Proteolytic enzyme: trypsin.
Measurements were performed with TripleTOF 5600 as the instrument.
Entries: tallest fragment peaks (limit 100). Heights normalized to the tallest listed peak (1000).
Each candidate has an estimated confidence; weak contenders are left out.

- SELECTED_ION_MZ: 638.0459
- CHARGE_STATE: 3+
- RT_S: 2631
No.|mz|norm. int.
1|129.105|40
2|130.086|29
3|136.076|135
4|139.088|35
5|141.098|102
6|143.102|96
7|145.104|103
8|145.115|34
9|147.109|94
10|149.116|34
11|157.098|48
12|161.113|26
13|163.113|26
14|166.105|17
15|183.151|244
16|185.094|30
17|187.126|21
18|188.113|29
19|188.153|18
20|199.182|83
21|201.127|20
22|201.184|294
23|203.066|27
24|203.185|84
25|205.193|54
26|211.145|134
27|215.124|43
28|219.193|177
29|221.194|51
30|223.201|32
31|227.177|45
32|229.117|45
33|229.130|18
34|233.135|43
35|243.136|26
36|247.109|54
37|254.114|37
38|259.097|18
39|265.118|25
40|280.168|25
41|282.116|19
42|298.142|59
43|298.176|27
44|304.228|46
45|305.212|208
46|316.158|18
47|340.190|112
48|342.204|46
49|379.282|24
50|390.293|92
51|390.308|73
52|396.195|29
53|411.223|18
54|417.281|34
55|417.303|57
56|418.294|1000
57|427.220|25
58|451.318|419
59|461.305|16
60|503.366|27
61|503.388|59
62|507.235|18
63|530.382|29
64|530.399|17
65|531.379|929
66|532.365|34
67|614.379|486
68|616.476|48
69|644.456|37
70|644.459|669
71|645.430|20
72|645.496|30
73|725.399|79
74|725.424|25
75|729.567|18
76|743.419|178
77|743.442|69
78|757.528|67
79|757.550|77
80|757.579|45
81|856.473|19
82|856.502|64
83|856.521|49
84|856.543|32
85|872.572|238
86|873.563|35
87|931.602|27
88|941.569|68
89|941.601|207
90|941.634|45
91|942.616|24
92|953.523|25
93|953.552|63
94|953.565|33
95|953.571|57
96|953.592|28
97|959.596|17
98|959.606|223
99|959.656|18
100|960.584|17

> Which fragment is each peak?
451.318 y1 +K[+304.2054] | 614.379 y2 +Y | 743.419 y3 +E | 856.502 y4 +L | 953.565 y5 +P | 418.294 b1 +[+304.2054]-I | 531.379 b2 +I | 644.459 b3 +L | 757.550 b4 +L | 872.572 b5 +D | 959.606 b6 +S | 725.424 y3-H2O | 941.601 b6-H2O | 390.308 a1 | 503.388 a2 | 616.476 a3 | 203.066 internal-DS | 211.145 internal-PL | 229.117 internal-LD | 298.176 internal-SPL | 427.220 internal-SPLE | 136.076 immonium Y | 305.212 whole tag

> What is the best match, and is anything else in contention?
[+304.2054]-IILLDSPLEYK[+304.2054] (confidence 0.99)

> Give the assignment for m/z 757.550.
The peak at m/z 757.550 is the ion b4, which here means the first 4 residues (IILL), charge 1+.

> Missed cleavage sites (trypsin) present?
No, none.

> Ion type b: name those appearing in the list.
b1, b2, b3, b4, b5 and b6.